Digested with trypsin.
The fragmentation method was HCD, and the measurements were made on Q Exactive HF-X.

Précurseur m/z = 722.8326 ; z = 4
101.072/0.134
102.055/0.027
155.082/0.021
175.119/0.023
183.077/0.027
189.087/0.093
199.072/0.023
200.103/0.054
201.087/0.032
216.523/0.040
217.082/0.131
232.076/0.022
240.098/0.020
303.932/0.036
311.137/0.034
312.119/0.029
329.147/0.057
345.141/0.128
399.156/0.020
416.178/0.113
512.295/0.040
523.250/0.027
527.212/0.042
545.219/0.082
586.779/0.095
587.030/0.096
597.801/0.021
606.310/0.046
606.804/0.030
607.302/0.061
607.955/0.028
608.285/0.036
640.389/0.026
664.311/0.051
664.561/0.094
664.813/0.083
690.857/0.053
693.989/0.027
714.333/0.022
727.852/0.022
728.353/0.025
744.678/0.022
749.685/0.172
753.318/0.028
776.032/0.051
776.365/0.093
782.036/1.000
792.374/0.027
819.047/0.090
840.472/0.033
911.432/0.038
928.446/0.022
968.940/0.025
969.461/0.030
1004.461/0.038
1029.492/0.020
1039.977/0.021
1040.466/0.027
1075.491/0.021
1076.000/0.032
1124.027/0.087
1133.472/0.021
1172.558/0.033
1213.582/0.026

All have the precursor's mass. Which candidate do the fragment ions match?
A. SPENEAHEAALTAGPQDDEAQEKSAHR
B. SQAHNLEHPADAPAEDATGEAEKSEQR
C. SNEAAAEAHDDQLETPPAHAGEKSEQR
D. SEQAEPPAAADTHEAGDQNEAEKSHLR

SEQAEPPAAADTHEAGDQNEAEKSHLR, option D.

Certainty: 0.99
Fragment matches:
- 101.072: immonium Q
- 102.055: immonium E
- 175.119: y1
- 183.077: internal AE-H2O
- 189.087: a2
- 199.072: b2-H2O
- 200.103: internal QA
- 201.087: internal AE
- 217.082: b2
- 311.137: internal EQA-H2O
- 329.147: internal EQA
- 345.141: b3
- 416.178: b4
- 512.295: y4
- 523.250: internal PPAAAD
- 527.212: b5-H2O
- 545.219: b5
- 597.801: y10-NH3++
- 606.310: y10++
- 607.955: y16+++
- 608.285: y16+++ iso1
- 640.389: y5
- 727.852: y13++
- 728.353: y13++ iso1
- 749.685: y21+++
- 782.036: y22+++
- 792.374: y14++
- 840.472: y7
- 911.432: y16++
- 968.940: y17++
- 1004.461: y18++
- 1039.977: y19++
- 1075.491: y20++
- 1076.000: y20++ iso1
- 1124.027: y21++
- 1172.558: y22++